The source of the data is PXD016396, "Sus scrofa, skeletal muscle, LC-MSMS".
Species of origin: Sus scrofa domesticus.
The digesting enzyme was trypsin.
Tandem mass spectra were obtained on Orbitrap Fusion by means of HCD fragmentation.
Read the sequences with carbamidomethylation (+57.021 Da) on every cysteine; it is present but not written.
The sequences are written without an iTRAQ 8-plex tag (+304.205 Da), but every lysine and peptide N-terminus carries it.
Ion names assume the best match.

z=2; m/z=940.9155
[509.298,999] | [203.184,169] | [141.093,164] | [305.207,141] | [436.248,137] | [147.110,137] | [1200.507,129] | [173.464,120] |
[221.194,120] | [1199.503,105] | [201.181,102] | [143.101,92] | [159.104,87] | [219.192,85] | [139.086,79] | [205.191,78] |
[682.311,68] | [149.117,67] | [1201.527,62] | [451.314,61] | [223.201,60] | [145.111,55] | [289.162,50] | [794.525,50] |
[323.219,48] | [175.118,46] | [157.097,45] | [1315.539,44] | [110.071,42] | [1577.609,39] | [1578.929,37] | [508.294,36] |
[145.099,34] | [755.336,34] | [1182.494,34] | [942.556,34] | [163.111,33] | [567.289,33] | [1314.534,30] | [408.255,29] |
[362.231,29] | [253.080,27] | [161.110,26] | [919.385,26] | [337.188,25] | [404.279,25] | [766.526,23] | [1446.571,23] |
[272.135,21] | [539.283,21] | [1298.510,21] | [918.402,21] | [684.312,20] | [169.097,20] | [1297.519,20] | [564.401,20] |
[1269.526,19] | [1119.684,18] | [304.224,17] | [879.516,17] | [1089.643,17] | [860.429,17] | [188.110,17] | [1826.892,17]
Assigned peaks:
175.118,y1
289.162,y2
755.336,y6
918.402,y7
1199.503,y10
1314.534,y11
436.248,b1
567.289,b2
682.311,b3
272.135,y2-17
1182.494,y10-17
1297.519,y11-17
1446.571,b10-17
408.255,a1
110.071,imm. H
1200.507,y10 iso1
1315.539,y11 iso1
ID: MMN(+0.98)GSHYSYSENR [secure, 99%]
Modifications: deamidation on N3
Precursor error: +1.5 ppm
Matched intensity: 20%
Measured neutral mass: 1879.816 Da
Residues the ladder does not order: G4-H6, S8-E11